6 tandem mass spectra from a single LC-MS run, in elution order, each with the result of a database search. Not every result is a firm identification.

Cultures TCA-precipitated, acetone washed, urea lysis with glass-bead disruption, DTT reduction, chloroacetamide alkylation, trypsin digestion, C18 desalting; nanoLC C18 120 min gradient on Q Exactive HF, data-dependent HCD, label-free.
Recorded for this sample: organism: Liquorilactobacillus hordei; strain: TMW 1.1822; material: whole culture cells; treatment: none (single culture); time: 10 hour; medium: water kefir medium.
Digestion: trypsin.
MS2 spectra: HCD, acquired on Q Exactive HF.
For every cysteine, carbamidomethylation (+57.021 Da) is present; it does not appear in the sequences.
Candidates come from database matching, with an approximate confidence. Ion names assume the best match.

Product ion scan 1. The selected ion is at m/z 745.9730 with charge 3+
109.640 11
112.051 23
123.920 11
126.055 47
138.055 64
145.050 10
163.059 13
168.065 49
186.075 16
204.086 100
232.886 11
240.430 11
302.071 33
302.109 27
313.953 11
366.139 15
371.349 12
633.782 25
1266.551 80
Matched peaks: none
Top candidate: unidentified

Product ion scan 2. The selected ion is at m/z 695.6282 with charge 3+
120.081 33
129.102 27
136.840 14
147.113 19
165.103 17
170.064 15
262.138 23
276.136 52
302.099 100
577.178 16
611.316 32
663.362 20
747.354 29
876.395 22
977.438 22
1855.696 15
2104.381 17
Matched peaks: none
Top candidate: no peptide assigned

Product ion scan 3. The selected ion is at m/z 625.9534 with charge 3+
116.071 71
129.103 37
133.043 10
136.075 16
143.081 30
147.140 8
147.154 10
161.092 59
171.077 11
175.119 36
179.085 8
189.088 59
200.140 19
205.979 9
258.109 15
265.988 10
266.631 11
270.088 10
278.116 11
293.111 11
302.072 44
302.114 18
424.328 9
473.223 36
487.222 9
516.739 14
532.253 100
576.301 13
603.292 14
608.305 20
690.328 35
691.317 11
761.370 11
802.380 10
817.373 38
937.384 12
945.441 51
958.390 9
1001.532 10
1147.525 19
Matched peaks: none
Top candidate: unassigned

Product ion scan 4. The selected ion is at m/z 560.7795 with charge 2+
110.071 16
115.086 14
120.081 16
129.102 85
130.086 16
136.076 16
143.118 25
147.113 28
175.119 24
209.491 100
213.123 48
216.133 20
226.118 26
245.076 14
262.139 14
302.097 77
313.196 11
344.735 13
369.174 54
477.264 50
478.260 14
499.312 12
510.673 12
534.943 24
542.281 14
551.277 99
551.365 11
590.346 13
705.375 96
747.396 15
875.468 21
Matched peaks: none
Top candidate: no confident match

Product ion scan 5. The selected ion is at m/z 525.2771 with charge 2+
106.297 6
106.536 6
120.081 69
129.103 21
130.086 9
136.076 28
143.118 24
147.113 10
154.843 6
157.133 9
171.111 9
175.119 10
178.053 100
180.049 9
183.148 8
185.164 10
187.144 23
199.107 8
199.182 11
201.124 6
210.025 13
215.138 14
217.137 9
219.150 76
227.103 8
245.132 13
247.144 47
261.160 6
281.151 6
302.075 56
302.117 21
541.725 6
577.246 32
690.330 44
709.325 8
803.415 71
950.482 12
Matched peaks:
m/z 147.11: y1
m/z 577.25: y5
m/z 690.33: y6
m/z 803.42: y7
m/z 950.48: y8
m/z 247.14: b2
m/z 129.10: y1-H2O
m/z 130.09: y1-NH3
m/z 219.15: a2
m/z 261.16: internal-FI
m/z 120.08: immonium F
Top candidate: VFIIEDADK (good, 95%)

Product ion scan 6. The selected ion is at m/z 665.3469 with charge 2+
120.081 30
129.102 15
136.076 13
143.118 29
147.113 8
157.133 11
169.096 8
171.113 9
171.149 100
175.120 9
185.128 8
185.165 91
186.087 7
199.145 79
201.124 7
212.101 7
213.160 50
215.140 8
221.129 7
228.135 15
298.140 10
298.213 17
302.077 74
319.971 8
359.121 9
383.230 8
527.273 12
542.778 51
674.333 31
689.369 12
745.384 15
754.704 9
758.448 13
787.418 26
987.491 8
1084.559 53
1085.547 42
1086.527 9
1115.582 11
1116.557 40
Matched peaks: none
Top candidate: unassigned